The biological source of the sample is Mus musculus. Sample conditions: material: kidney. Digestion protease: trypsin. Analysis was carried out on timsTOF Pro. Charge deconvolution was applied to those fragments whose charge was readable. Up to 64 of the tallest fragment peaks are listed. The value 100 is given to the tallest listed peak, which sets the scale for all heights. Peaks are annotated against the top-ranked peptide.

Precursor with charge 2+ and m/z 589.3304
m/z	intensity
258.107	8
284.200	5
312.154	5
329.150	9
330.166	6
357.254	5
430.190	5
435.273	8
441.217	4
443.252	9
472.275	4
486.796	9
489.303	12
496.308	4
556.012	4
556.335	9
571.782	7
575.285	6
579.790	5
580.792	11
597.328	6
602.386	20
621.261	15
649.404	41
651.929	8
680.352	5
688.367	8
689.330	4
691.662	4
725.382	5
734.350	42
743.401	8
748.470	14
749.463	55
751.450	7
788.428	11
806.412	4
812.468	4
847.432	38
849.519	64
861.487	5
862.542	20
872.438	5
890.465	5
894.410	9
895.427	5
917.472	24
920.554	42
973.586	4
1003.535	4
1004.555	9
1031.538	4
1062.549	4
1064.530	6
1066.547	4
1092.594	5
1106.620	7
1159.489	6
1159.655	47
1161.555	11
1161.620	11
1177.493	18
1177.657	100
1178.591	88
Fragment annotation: precursor+ at 1177.657 | y6+ at 849.519 | y7+ at 920.554 | y4+ at 649.404 | y5+ at 748.470 | b4+ at 329.150 | y3+ at 435.273 | b3+ at 258.107 | b7+ at 743.401 | y9+ at 1106.620 | b8+ at 890.465 | b5+ at 430.190 | b7-H2O+ at 725.382 | b8-H2O+ at 872.438 | b9+ at 1003.535
Peptide candidates: {"AGEATVK[+86.0368]FLR": "fairly confident"}
Mods: hydroxyisobutyrylation on K7
Precursor mass error: -3.4 ppm
Explained intensity: 34%
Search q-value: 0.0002
Source protein: Large ribosomal subunit protein bL9m (Mrpl9, Q99N94)